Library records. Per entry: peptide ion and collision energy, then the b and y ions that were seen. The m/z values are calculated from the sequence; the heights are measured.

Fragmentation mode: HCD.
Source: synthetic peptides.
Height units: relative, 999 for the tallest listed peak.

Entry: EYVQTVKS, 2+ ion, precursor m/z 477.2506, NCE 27
<peaks>
peak_mz: 106.050 intensity: 283 annotation: y1
peak_mz: 234.145 intensity: 733 annotation: y2
peak_mz: 281.663 intensity: 83 annotation: y5 2+
peak_mz: 293.113 intensity: 283 annotation: b2
peak_mz: 331.198 intensity: 150 annotation: y6 2+
peak_mz: 333.213 intensity: 183 annotation: y3
peak_mz: 412.729 intensity: 33 annotation: y7 2+
peak_mz: 434.261 intensity: 833 annotation: y4
peak_mz: 562.320 intensity: 999 annotation: y5
peak_mz: 621.288 intensity: 50 annotation: b5
peak_mz: 661.388 intensity: 766 annotation: y6
peak_mz: 824.451 intensity: 50 annotation: y7
peak_mz: 848.451 intensity: 33 annotation: b7
</peaks>

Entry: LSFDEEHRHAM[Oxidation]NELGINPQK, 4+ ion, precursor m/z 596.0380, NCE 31
<peaks>
peak_mz: 147.113 intensity: 200 annotation: y1
peak_mz: 186.616 intensity: 30 annotation: y3 2+
peak_mz: 201.123 intensity: 360 annotation: b2
peak_mz: 243.637 intensity: 20 annotation: y4 2+
peak_mz: 275.171 intensity: 70 annotation: y2
peak_mz: 300.179 intensity: 20 annotation: y5 2+
peak_mz: 372.224 intensity: 889 annotation: y3
peak_mz: 463.219 intensity: 20 annotation: b4
peak_mz: 486.267 intensity: 440 annotation: y4
peak_mz: 538.232 intensity: 140 annotation: b13 3+
peak_mz: 554.283 intensity: 20 annotation: y14 3+
peak_mz: 576.265 intensity: 30 annotation: b9 2+
peak_mz: 599.351 intensity: 110 annotation: y5
peak_mz: 611.784 intensity: 20 annotation: b10 2+
peak_mz: 640.311 intensity: 70 annotation: y16 3+
peak_mz: 656.373 intensity: 999 annotation: y6
peak_mz: 678.653 intensity: 90 annotation: y17 3+
peak_mz: 685.301 intensity: 60 annotation: b11 2+
peak_mz: 727.676 intensity: 480 annotation: y18 3+
peak_mz: 742.323 intensity: 200 annotation: b12 2+
peak_mz: 745.680 intensity: 40 annotation: b19 3+
peak_mz: 756.687 intensity: 809 annotation: y19 3+
peak_mz: 762.391 intensity: 60 annotation: y13 2+
peak_mz: 769.457 intensity: 320 annotation: y7
peak_mz: 806.844 intensity: 729 annotation: b13 2+
peak_mz: 830.920 intensity: 50 annotation: y14 2+
peak_mz: 863.386 intensity: 50 annotation: b14 2+
peak_mz: 891.897 intensity: 440 annotation: b15 2+
peak_mz: 895.442 intensity: 40 annotation: y15 2+
peak_mz: 898.499 intensity: 20 annotation: y8
peak_mz: 948.439 intensity: 60 annotation: b16 2+
peak_mz: 959.963 intensity: 20 annotation: y16 2+
peak_mz: 1005.460 intensity: 40 annotation: b17 2+
peak_mz: 1012.542 intensity: 40 annotation: y9
peak_mz: 1017.477 intensity: 40 annotation: y17 2+
</peaks>

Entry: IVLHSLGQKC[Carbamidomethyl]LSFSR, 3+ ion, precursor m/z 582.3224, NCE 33
<peaks>
peak_mz: 175.119 intensity: 860 annotation: y1
peak_mz: 213.160 intensity: 738 annotation: b2
peak_mz: 449.234 intensity: 138 annotation: y7 2+
peak_mz: 496.251 intensity: 753 annotation: y4
peak_mz: 541.774 intensity: 138 annotation: y9 2+
peak_mz: 550.335 intensity: 138 annotation: b5
peak_mz: 598.316 intensity: 123 annotation: y10 2+
peak_mz: 609.336 intensity: 676 annotation: y5
peak_mz: 641.832 intensity: 891 annotation: y11 2+
peak_mz: 710.362 intensity: 968 annotation: y12 2+
peak_mz: 766.904 intensity: 784 annotation: y13 2+
peak_mz: 769.366 intensity: 999 annotation: y6
peak_mz: 816.438 intensity: 338 annotation: y14 2+
peak_mz: 897.461 intensity: 246 annotation: y7
peak_mz: 1082.541 intensity: 246 annotation: y9
peak_mz: 1282.657 intensity: 307 annotation: y11
</peaks>

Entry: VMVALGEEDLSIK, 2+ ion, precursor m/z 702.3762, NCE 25
<peaks>
peak_mz: 147.113 intensity: 40 annotation: y1
peak_mz: 231.116 intensity: 559 annotation: b2
peak_mz: 260.197 intensity: 30 annotation: y2
peak_mz: 330.185 intensity: 280 annotation: b3
peak_mz: 347.229 intensity: 70 annotation: y3
peak_mz: 401.222 intensity: 250 annotation: b4
peak_mz: 460.313 intensity: 40 annotation: y4
peak_mz: 502.269 intensity: 80 annotation: y9 2+
peak_mz: 514.306 intensity: 160 annotation: b5
peak_mz: 537.787 intensity: 20 annotation: y10 2+
peak_mz: 571.327 intensity: 20 annotation: b6
peak_mz: 575.340 intensity: 30 annotation: y5
peak_mz: 587.322 intensity: 150 annotation: y11 2+
peak_mz: 652.842 intensity: 40 annotation: y12 2+
peak_mz: 700.370 intensity: 20 annotation: b7
peak_mz: 704.383 intensity: 70 annotation: y6
peak_mz: 833.425 intensity: 120 annotation: y7
peak_mz: 890.447 intensity: 999 annotation: y8
peak_mz: 944.439 intensity: 10 annotation: b9
peak_mz: 1003.531 intensity: 430 annotation: y9
peak_mz: 1057.523 intensity: 20 annotation: b10
peak_mz: 1074.568 intensity: 549 annotation: y10
peak_mz: 1173.636 intensity: 370 annotation: y11
peak_mz: 1304.677 intensity: 20 annotation: y12
</peaks>

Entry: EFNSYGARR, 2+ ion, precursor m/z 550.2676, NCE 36
<peaks>
peak_mz: 175.119 intensity: 879 annotation: y1
peak_mz: 277.118 intensity: 290 annotation: b2
peak_mz: 311.675 intensity: 140 annotation: y5 2+
peak_mz: 355.191 intensity: 190 annotation: y6 2+
peak_mz: 391.161 intensity: 50 annotation: b3
peak_mz: 412.212 intensity: 410 annotation: y7 2+
peak_mz: 459.279 intensity: 270 annotation: y4
peak_mz: 485.746 intensity: 999 annotation: y8 2+
peak_mz: 622.342 intensity: 180 annotation: y5
peak_mz: 709.374 intensity: 240 annotation: y6
peak_mz: 823.417 intensity: 270 annotation: y7
peak_mz: 925.416 intensity: 240 annotation: b8
</peaks>

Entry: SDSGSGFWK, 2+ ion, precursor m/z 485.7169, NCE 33
<peaks>
peak_mz: 147.113 intensity: 360 annotation: y1
peak_mz: 203.066 intensity: 699 annotation: b2
peak_mz: 290.098 intensity: 60 annotation: b3
peak_mz: 333.192 intensity: 639 annotation: y2
peak_mz: 347.120 intensity: 20 annotation: b4
peak_mz: 480.261 intensity: 110 annotation: y3
peak_mz: 537.282 intensity: 270 annotation: y4
peak_mz: 624.314 intensity: 290 annotation: y5
peak_mz: 681.336 intensity: 509 annotation: y6
peak_mz: 768.367 intensity: 999 annotation: y7
peak_mz: 883.394 intensity: 160 annotation: y8
</peaks>

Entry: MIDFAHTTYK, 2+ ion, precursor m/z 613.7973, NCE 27
<peaks>
peak_mz: 147.113 intensity: 70 annotation: y1
peak_mz: 245.132 intensity: 210 annotation: b2
peak_mz: 310.176 intensity: 40 annotation: y2
peak_mz: 358.165 intensity: 40 annotation: b6 2+
peak_mz: 360.159 intensity: 190 annotation: b3
peak_mz: 411.224 intensity: 40 annotation: y3
peak_mz: 434.222 intensity: 50 annotation: y7 2+
peak_mz: 491.735 intensity: 230 annotation: y8 2+
peak_mz: 507.227 intensity: 20 annotation: b4
peak_mz: 512.271 intensity: 110 annotation: y4
peak_mz: 548.277 intensity: 200 annotation: y9 2+
peak_mz: 578.264 intensity: 20 annotation: b5
peak_mz: 649.330 intensity: 170 annotation: y5
peak_mz: 715.323 intensity: 30 annotation: b6
peak_mz: 720.367 intensity: 210 annotation: y6
peak_mz: 816.371 intensity: 20 annotation: b7
peak_mz: 867.436 intensity: 230 annotation: y7
peak_mz: 917.419 intensity: 20 annotation: b8
peak_mz: 982.463 intensity: 999 annotation: y8
peak_mz: 1080.482 intensity: 30 annotation: b9
peak_mz: 1095.547 intensity: 150 annotation: y9
</peaks>

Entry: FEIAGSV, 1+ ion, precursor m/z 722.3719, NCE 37
<peaks>
peak_mz: 118.086 intensity: 40 annotation: y1
peak_mz: 205.118 intensity: 100 annotation: y2
peak_mz: 262.140 intensity: 50 annotation: y3
peak_mz: 277.118 intensity: 999 annotation: b2
peak_mz: 333.177 intensity: 40 annotation: y4
peak_mz: 390.202 intensity: 220 annotation: b3
peak_mz: 446.261 intensity: 30 annotation: y5
peak_mz: 461.239 intensity: 20 annotation: b4
</peaks>

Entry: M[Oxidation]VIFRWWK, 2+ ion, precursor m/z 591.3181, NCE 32
<peaks>
peak_mz: 147.113 intensity: 310 annotation: y1
peak_mz: 247.111 intensity: 290 annotation: b2
peak_mz: 333.192 intensity: 130 annotation: y2
peak_mz: 360.195 intensity: 190 annotation: b3
peak_mz: 468.266 intensity: 190 annotation: y6 2+
peak_mz: 517.800 intensity: 40 annotation: y7 2+
peak_mz: 519.271 intensity: 60 annotation: y3
peak_mz: 663.365 intensity: 80 annotation: b5
peak_mz: 675.373 intensity: 110 annotation: y4
peak_mz: 822.441 intensity: 669 annotation: y5
peak_mz: 849.444 intensity: 130 annotation: b6
peak_mz: 935.525 intensity: 999 annotation: y6
peak_mz: 1034.593 intensity: 170 annotation: y7
peak_mz: 1035.523 intensity: 150 annotation: b7
</peaks>

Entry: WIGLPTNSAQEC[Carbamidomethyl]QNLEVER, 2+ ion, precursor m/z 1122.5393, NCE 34
<peaks>
peak_mz: 175.119 intensity: 220 annotation: y1
peak_mz: 300.171 intensity: 450 annotation: b2
peak_mz: 304.162 intensity: 120 annotation: y2
peak_mz: 357.192 intensity: 999 annotation: b3
peak_mz: 403.230 intensity: 230 annotation: y3
peak_mz: 532.273 intensity: 180 annotation: y4
peak_mz: 645.357 intensity: 100 annotation: y5
peak_mz: 759.400 intensity: 130 annotation: y6
peak_mz: 887.458 intensity: 120 annotation: y7
peak_mz: 887.905 intensity: 220 annotation: y15 2+
peak_mz: 1047.489 intensity: 350 annotation: y8
peak_mz: 1176.531 intensity: 340 annotation: y9
peak_mz: 1304.590 intensity: 350 annotation: y10
peak_mz: 1375.627 intensity: 240 annotation: y11
peak_mz: 1462.659 intensity: 270 annotation: y12
peak_mz: 1576.702 intensity: 180 annotation: y13
peak_mz: 1677.750 intensity: 100 annotation: y14
peak_mz: 1774.802 intensity: 779 annotation: y15
peak_mz: 1944.908 intensity: 40 annotation: y17
</peaks>

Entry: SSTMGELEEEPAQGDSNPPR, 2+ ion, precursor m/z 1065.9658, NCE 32
<peaks>
peak_mz: 175.119 intensity: 70 annotation: y1
peak_mz: 272.172 intensity: 50 annotation: y2
peak_mz: 276.119 intensity: 60 annotation: b3
peak_mz: 369.224 intensity: 340 annotation: y3
peak_mz: 464.181 intensity: 70 annotation: b5
peak_mz: 483.267 intensity: 140 annotation: y4
peak_mz: 519.752 intensity: 10 annotation: y10 2+
peak_mz: 570.299 intensity: 230 annotation: y5
peak_mz: 593.224 intensity: 50 annotation: b6
peak_mz: 685.326 intensity: 40 annotation: y6
peak_mz: 706.308 intensity: 30 annotation: b7
peak_mz: 742.348 intensity: 190 annotation: y7
peak_mz: 834.379 intensity: 20 annotation: y15 2+
peak_mz: 835.350 intensity: 30 annotation: b8
peak_mz: 870.406 intensity: 70 annotation: y8
peak_mz: 941.444 intensity: 50 annotation: y9
peak_mz: 964.393 intensity: 30 annotation: b9
peak_mz: 1038.496 intensity: 999 annotation: y10
peak_mz: 1093.435 intensity: 20 annotation: b10
peak_mz: 1167.539 intensity: 250 annotation: y11
peak_mz: 1190.488 intensity: 80 annotation: b11
peak_mz: 1296.582 intensity: 240 annotation: y12
peak_mz: 1425.624 intensity: 250 annotation: y13
peak_mz: 1538.708 intensity: 140 annotation: y14
peak_mz: 1667.751 intensity: 30 annotation: y15
peak_mz: 1724.772 intensity: 60 annotation: y16
peak_mz: 1855.813 intensity: 30 annotation: y17
peak_mz: 1859.760 intensity: 50 annotation: b18
</peaks>